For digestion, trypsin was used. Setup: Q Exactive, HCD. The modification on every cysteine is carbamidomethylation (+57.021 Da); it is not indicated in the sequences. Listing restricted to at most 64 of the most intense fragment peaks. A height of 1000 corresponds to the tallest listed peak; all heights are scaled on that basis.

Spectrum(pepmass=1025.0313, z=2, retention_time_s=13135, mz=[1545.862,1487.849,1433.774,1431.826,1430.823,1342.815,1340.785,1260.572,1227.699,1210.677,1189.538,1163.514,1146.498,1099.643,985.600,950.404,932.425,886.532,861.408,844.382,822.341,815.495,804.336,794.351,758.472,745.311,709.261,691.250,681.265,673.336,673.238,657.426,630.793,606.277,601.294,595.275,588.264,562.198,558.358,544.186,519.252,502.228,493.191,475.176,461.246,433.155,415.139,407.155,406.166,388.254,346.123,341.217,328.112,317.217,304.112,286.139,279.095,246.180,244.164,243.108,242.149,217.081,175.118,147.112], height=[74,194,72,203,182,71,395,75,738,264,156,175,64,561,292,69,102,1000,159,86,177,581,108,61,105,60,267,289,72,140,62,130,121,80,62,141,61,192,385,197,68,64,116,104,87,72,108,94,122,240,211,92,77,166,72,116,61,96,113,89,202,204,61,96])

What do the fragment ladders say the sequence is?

The neutral mass calculated from the precursor m/z 1025.0313 and charge 2+ is 2048.048 Da.

y series, reading in from the C-terminus, initial value water plus a proton (19.018):
y1 147.112: +128.094 = K
y2 246.180: +99.068 = V
y3 317.217: +71.037 = A
y4 388.254: +71.037 = A
y6 558.358: +170.104 = perhaps A + V, or G + L/I (order unknown)
y7 657.426: +99.068 = V
y8 758.472: +101.046 = T
y9 815.495: +57.023 = G
y10 886.532: +71.037 = A
y11 985.600: +99.068 = V
y12 1099.643: +114.043 = N
y13 1227.699: +128.056 = Q
y14 1340.785: +113.086 = L/I
y15 1487.849: +147.064 = F
Step from the last y ion to MH+: 561.21 = an unresolved gap

Series: b; read from: N-terminus; start: a proton (1.007):
b2 217.081: +216.074 = perhaps D + T, or E + S (order unknown)
b3 304.112: +87.031 = S
b4 433.155: +129.043 = E
b5 562.198: +129.043 = E
b6 709.261: +147.063 = F
b7 822.341: +113.080 = L/I
b8 950.404: +128.063 = Q
b10 1163.514: +213.110 = perhaps G + R, or N + V (order unknown)

Putting the steps together: <gap 216.074>SEEFLQNVAGTV<gap 170.104>AAVK. This is not a full sequence. Mass does not tell L from I, so L stands for either.

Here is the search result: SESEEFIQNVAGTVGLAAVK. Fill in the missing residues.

SE accounts for the 216.074 gap (calc. 216.075).
GL accounts for the 170.104 gap (calc. 170.106).
Whole peptide: calculated 2048.043 Da, measured 2048.048.

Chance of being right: 99%
Fragment matches: y_1 +K = 147.112, y_2 +V = 246.180, y_3 +A = 317.217, y_4 +A = 388.254, y_6 +GL = 558.358, y_7 +V = 657.426, y_8 +T = 758.472, y_9 +G = 815.495, y_10 +A = 886.532, y_11 +V = 985.600, y_12 +N = 1099.643, y_13 +Q = 1227.699, y_14 +I = 1340.785, y_15 +F = 1487.849, b_2 +SE = 217.081, b_3 +S = 304.112, b_4 +E = 433.155, b_5 +E = 562.198, b_6 +F = 709.261, b_7 +I = 822.341, b_8 +Q = 950.404, b_10 +NV = 1163.514, y_13-17 = 1210.677, b_4-18 = 415.139, b_5-18 = 544.186, b_6-18 = 691.250, b_7-18 = 804.336, b_10-17 = 1146.498, a_6 = 681.265, a_7 = 794.351, internal IQ = 242.149, internal QN = 243.108, internal ESE-18 = 328.112, internal VGLA = 341.217, internal ESE = 346.123, internal SEEF = 493.191